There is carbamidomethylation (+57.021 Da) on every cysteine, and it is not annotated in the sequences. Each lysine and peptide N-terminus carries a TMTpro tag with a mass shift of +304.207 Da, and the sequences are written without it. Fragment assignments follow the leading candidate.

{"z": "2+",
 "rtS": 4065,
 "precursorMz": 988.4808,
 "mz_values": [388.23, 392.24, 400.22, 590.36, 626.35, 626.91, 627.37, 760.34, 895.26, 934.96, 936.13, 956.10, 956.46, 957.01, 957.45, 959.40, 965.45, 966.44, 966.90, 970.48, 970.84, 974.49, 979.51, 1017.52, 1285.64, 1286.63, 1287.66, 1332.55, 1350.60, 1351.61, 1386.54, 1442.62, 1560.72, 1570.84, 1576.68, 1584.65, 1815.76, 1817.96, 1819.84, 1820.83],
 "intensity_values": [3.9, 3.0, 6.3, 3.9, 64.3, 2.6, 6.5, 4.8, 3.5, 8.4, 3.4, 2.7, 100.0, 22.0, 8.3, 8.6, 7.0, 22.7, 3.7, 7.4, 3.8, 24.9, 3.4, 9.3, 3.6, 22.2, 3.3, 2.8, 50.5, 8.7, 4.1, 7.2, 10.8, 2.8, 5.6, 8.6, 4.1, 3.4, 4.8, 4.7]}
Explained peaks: b1 (392.24), y4 (400.22), y6 (626.35), y9 (959.40), precursor-18^2 (979.51), b6 (1017.52), b9-18 (1332.55), b9 (1350.60), b9 13C (1351.61), b11 (1576.68), y14 (1584.65)
Call: SPLNWDM[Oxidation]ADPEPAGR [0.90]
PTMs: oxidation on M7
Formula: C79[13C]7H131N21[15N]2O28S
Theoretical neutral mass: 1974.9430 Da
Matched intensity: 36%
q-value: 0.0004
Source protein: Enoyl-[acyl-carrier-protein] reductase [NADH] (KY5_1719c, A0A291Q5H1)
Taxon: Streptomyces formicae
Precursor neutral mass: 1974.947 Da

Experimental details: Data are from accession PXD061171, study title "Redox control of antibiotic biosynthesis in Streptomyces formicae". Sampled organism(s): Streptomyces formicae. Recorded for this sample: material: whole-cell biomass; medium: SFM agar; time: 5 days growth. The proteins were cleaved with trypsin. Instrument and fragmentation method: Orbitrap Eclipse, CID. The fragment scans are low resolution (about ±0.5 m/z).